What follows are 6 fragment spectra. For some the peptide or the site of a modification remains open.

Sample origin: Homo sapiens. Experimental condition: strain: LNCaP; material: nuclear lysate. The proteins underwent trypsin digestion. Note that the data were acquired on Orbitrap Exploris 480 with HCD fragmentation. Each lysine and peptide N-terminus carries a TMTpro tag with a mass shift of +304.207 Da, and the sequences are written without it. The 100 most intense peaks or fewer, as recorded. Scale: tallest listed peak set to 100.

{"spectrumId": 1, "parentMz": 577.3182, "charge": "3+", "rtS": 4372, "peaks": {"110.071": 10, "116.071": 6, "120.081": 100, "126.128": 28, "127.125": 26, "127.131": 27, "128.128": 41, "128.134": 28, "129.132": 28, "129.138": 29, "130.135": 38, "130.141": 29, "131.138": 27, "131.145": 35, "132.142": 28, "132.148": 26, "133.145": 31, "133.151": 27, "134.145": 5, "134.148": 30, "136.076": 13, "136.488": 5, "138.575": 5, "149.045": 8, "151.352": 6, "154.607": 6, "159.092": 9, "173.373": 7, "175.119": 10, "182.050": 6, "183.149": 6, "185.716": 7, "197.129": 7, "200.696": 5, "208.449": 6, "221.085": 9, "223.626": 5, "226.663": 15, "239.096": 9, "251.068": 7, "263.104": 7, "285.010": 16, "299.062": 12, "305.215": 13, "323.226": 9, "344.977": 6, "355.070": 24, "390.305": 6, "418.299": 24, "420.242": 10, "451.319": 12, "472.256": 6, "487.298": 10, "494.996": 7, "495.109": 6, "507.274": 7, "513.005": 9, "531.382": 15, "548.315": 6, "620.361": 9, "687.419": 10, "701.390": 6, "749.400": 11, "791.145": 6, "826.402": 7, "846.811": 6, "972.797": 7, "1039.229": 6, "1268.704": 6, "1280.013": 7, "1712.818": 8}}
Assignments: 120.081 imm(F); 126.128 reporter ion; 127.125 reporter ion; 127.131 reporter ion; 128.128 reporter ion; 128.134 reporter ion; 129.132 reporter ion; 129.138 reporter ion; 130.135 reporter ion; 130.141 reporter ion; 131.138 reporter ion; 131.145 reporter ion; 132.142 reporter ion; 132.148 reporter ion; 133.145 reporter ion; 133.151 reporter ion; 134.145 reporter ion; 134.148 reporter ion; 175.119 y1; 305.215 whole tag; 420.242 b1; 487.298 y4; 507.274 b2; 620.361 b3; 687.419 y6; 749.400 b4
Assignment: N(deam)SLEFFTVLAQR
Certainty: moderate, 80%

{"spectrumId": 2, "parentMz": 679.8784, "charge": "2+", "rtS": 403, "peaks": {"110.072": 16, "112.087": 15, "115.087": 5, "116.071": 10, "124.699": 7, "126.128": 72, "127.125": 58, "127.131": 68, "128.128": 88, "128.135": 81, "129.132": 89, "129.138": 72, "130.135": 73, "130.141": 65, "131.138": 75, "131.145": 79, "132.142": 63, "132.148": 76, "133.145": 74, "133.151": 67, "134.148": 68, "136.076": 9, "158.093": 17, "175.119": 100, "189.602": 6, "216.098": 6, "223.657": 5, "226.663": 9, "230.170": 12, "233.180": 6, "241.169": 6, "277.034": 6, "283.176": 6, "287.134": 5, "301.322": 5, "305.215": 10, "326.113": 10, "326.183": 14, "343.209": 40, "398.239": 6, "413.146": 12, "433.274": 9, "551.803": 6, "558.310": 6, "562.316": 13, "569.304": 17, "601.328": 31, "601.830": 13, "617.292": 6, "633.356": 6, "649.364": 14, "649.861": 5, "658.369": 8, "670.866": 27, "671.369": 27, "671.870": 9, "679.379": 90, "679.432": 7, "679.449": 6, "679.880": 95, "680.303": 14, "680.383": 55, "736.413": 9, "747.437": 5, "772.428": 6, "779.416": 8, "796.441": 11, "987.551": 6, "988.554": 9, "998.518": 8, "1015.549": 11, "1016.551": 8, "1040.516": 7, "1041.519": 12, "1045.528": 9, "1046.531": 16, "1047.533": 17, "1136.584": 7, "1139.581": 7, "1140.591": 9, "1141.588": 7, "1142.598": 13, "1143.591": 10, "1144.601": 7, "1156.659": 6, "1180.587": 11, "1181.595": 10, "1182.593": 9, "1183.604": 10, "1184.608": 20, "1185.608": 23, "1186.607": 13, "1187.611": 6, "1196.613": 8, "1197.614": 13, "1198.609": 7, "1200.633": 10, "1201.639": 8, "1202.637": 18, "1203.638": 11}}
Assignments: 112.087 imm(R-NH3); 126.128 reporter ion; 127.125 reporter ion; 127.131 reporter ion; 128.128 reporter ion; 128.135 reporter ion; 129.132 reporter ion; 129.138 reporter ion; 130.135 reporter ion; 130.141 reporter ion; 131.138 reporter ion; 131.145 reporter ion; 132.142 reporter ion; 132.148 reporter ion; 133.145 reporter ion; 133.151 reporter ion; 134.148 reporter ion; 158.093 y1-NH3; 175.119 y1; 305.215 whole tag; 326.183 y3-NH3; 343.209 y3; 433.274 b1; 562.316 b2; 569.304 y5; 633.356 b3; 670.866 p-NH3++; 671.369 p-NH3++ 13C; 671.870 p-NH3++ 13C2; 679.379 p++; 679.880 p++ 13C; 680.383 p++ 13C2; 772.428 b4-NH3; 779.416 y7-NH3; 796.441 y7; 987.551 a6; 988.554 a6 13C; 998.518 b6-NH3; 1015.549 b6; 1016.551 b6 13C
Assignment: QEARPEPAR at M+1
Certainty: very strong, 99%
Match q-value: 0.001 | From protein: Double-stranded RNA-specific adenosine deaminase (ADAR, P55265) | Residues: 423-431

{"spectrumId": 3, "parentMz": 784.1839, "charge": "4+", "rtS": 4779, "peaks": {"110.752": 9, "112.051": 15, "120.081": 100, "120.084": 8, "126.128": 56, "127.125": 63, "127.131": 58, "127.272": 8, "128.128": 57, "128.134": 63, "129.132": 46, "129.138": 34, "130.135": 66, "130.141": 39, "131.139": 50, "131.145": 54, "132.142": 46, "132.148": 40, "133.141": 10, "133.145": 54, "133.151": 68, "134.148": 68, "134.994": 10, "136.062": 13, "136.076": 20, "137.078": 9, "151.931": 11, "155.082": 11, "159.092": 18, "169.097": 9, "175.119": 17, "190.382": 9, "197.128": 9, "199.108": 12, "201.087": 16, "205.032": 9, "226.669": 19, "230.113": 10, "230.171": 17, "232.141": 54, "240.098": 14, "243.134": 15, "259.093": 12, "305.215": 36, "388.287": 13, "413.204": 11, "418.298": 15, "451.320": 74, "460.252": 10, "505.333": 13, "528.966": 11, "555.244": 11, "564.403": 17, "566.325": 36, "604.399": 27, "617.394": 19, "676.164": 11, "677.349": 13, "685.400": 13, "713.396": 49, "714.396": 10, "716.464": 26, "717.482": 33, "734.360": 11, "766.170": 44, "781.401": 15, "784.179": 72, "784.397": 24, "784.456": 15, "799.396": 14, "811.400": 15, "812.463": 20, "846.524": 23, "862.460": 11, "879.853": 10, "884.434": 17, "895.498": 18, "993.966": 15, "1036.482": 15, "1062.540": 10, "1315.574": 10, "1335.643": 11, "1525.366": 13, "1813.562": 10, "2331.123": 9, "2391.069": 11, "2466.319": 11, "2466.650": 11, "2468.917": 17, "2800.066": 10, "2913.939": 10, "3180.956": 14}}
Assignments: 120.081 imm(F); 126.128 reporter ion; 127.125 reporter ion; 127.131 reporter ion; 128.128 reporter ion; 128.134 reporter ion; 129.132 reporter ion; 129.138 reporter ion; 130.135 reporter ion; 130.141 reporter ion; 131.139 reporter ion; 131.145 reporter ion; 132.142 reporter ion; 132.148 reporter ion; 133.141 reporter ion; 133.145 reporter ion; 133.151 reporter ion; 134.148 reporter ion; 305.215 whole tag; 413.204 internal-PSID; 418.298 b1; 451.320 y1; 505.333 b2; 564.403 y2; 604.399 b3; 717.482 b4; 846.524 b5
Assignment: LSVLEEEQLPPGFPSIDMGPQLK at M+1
Certainty: moderate, 80%
Also possible: LSVLEEEQLPPGFPSIDMGPQ(deam)LK [very weak, 5%]
The extra dalton could be deamidation or an isotope peak.
From protein: Receptor-type tyrosine-protein phosphatase F (PTPRF, P10586) | Residues: 122-144

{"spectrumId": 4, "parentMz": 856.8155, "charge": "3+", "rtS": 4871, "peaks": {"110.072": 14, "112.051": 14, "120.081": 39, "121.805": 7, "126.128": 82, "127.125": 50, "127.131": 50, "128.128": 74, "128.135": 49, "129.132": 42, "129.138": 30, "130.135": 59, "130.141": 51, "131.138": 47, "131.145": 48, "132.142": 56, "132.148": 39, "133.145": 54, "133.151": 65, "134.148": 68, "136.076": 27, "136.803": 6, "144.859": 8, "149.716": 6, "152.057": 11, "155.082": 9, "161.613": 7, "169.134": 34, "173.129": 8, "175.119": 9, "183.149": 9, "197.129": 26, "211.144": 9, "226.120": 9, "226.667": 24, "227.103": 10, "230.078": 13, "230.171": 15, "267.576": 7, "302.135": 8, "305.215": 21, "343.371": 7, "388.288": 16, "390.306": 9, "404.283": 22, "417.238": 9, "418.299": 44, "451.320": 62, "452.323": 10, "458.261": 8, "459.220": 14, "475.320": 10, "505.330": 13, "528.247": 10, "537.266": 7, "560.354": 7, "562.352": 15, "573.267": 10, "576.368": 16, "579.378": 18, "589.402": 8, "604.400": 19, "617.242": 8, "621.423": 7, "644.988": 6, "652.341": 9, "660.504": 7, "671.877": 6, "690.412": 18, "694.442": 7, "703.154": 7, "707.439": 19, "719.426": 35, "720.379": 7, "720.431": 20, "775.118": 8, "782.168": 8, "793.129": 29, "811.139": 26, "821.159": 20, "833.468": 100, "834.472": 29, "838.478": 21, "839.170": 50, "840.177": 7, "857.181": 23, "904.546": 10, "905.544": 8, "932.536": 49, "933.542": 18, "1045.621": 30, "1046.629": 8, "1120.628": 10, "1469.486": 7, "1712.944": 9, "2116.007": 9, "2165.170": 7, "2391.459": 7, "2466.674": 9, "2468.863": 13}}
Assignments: 120.081 imm(F); 126.128 reporter ion; 127.125 reporter ion; 127.131 reporter ion; 128.128 reporter ion; 128.135 reporter ion; 129.132 reporter ion; 129.138 reporter ion; 130.135 reporter ion; 130.141 reporter ion; 131.138 reporter ion; 131.145 reporter ion; 132.142 reporter ion; 132.148 reporter ion; 133.145 reporter ion; 133.151 reporter ion; 134.148 reporter ion; 169.134 internal-PV-CO; 183.149 internal-LP-CO; 197.129 internal-PV; 211.144 internal-LP; 230.078 internal-N(deam)N; 302.135 internal-SVN(deam); 305.215 whole tag; 390.306 a1; 418.299 b1; 451.320 y1; 452.323 y1 13C; 459.220 internal-PVFD; 505.330 b2; 562.352 y2-NH3; 573.267 internal-PVFDN; 579.378 y2; 604.400 b3; 690.412 y3-NH3; 707.439 y3; 719.426 b4; 720.431 b4 13C; 833.468 b5; 834.472 b5 13C; 838.478 y4; 904.546 a6; 905.544 a6 13C; 932.536 b6; 933.542 b6 13C; 1045.621 b7; 1046.629 b7 13C; 1712.944 b13-H2O
Assignment: ISVN(deam)NVLPVFDNLMQQK
Certainty: strong, 95%
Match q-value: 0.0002 | From protein: Cathepsin D (CTSD, P07339) | Residues: 206-222

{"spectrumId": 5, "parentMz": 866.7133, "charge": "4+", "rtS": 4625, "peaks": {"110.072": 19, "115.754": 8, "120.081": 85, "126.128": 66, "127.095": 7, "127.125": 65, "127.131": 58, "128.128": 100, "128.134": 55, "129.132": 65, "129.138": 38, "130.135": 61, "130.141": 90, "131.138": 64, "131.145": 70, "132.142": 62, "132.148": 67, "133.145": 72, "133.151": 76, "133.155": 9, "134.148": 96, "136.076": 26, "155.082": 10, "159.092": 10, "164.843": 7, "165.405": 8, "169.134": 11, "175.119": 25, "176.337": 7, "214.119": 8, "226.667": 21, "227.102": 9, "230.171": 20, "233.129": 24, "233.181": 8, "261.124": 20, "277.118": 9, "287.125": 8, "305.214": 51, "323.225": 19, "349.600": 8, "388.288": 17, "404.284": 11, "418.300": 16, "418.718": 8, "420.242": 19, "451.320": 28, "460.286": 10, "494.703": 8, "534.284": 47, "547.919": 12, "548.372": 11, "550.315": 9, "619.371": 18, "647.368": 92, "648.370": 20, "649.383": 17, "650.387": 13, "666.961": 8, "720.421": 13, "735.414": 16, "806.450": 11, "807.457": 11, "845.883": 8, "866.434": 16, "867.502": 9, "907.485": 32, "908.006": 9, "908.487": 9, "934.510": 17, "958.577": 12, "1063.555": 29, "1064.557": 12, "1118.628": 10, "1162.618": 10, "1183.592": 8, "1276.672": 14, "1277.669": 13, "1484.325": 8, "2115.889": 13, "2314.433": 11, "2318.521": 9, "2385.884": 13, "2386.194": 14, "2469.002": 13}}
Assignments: 120.081 imm(F); 126.128 reporter ion; 127.125 reporter ion; 127.131 reporter ion; 128.128 reporter ion; 128.134 reporter ion; 129.132 reporter ion; 129.138 reporter ion; 130.135 reporter ion; 130.141 reporter ion; 131.138 reporter ion; 131.145 reporter ion; 132.142 reporter ion; 132.148 reporter ion; 133.145 reporter ion; 133.151 reporter ion; 133.155 reporter ion; 134.148 reporter ion; 136.076 imm(Y); 175.119 y1; 214.119 internal-NV; 233.129 internal-PY-CO; 261.124 internal-PY; 277.118 internal-FE; 305.214 whole tag; 420.242 b1; 460.286 y4; 534.284 b2; 619.371 a3; 647.368 b3; 648.370 b3 13C; 720.421 internal-SAKE; 735.414 y6; 806.450 y7; 807.457 y7 13C; 907.485 b5; 908.487 b5 13C; 934.510 y8; 1063.555 y9; 1064.557 y9 13C; 1162.618 y10; 1183.592 b7; 1276.672 y11; 1277.669 y11 13C
Assignment: N(deam)NIPYFETSAKEAINVEQAFQTIAR
Certainty: strong, 95%
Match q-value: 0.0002 | From protein: Ras-related protein Rab-7a (RAB7A, P51149) | Residues: 147-171

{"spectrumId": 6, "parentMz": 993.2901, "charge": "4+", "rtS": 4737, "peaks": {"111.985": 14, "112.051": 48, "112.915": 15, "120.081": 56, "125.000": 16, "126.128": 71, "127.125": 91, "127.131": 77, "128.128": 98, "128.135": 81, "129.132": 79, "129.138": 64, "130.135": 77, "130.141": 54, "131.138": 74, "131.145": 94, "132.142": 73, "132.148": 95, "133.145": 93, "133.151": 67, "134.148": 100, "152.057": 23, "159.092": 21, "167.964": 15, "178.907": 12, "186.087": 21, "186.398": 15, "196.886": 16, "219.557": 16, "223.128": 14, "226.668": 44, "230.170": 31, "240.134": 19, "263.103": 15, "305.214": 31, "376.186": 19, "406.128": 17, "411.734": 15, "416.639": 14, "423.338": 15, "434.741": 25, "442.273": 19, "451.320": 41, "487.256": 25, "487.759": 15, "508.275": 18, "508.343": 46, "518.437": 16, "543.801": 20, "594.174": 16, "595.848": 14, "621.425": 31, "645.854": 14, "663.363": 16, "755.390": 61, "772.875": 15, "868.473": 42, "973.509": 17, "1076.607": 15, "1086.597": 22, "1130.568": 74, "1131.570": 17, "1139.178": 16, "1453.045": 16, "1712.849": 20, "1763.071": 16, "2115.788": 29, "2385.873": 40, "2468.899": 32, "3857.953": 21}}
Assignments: 120.081 imm(F); 126.128 reporter ion; 127.125 reporter ion; 127.131 reporter ion; 128.128 reporter ion; 128.135 reporter ion; 129.132 reporter ion; 129.138 reporter ion; 130.135 reporter ion; 130.141 reporter ion; 131.138 reporter ion; 131.145 reporter ion; 132.142 reporter ion; 132.148 reporter ion; 133.145 reporter ion; 133.151 reporter ion; 134.148 reporter ion; 305.214 whole tag; 376.186 internal-LFD; 451.320 y1; 755.390 b4; 868.473 b5; 1076.607 y15++; 1130.568 b7; 1131.570 b7 13C
Assignment: YADTLFDILVAGSM(ox)LAPGGTRIDDGDKTK at M+1
Certainty: weak, 60%